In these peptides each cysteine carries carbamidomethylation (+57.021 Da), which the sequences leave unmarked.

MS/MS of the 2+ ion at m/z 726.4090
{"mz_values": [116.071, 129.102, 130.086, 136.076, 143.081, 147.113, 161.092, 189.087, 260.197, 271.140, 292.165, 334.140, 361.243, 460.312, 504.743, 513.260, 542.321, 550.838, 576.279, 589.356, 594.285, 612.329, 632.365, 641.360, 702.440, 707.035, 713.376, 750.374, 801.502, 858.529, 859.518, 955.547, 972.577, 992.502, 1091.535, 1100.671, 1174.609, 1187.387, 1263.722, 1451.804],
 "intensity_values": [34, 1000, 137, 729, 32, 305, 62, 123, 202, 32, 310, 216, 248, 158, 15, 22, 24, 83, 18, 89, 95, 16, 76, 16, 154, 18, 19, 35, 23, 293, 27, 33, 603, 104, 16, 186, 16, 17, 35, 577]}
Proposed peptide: STYKNGVLEVTLK
Match probability: 99%
Modifications: none; Monoisotopic mass: 1450.8031 Da; Mass error: +0.2 ppm; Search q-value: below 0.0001; Organism: Nitrososphaera viennensis; Order not shown by the fragments: S1-T2
Peak identities:
* 129.102 = y1-H2O
* 130.086 = y1-NH3
* 136.076 = Y immonium
* 147.113 = y1
* 161.092 = a2
* 189.087 = b2
* 260.197 = y2
* 271.140 = internal NGV
* 292.165 = internal YK
* 334.140 = b3-H2O
* 361.243 = y3
* 460.312 = y4
* 542.321 = y10-NH3++
* 550.838 = y10++
* 576.279 = b5-H2O
* 589.356 = y5
* 594.285 = b5
* 632.365 = y11++
* 702.440 = y6
* 750.374 = b7
* 801.502 = y7
* 858.529 = y8
* 955.547 = y9-NH3
* 972.577 = y9
* 992.502 = b9
* 1100.671 = y10
* 1174.609 = b11-H2O
* 1263.722 = y11
* 1451.804 = prec

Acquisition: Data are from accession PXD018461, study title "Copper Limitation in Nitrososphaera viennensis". Sample origin: Nitrososphaera viennensis EN76. Experimental condition: strain: EN76; material: cells; treatment: copper limitation (TETA chelator); time: 13 days; extract: TRIzol protein extract. Enzyme used for proteolysis: trypsin. The spectra were recorded on Q Exactive Plus. Where isotope peaks gave a fragment's charge, it was converted to its singly charged m/z.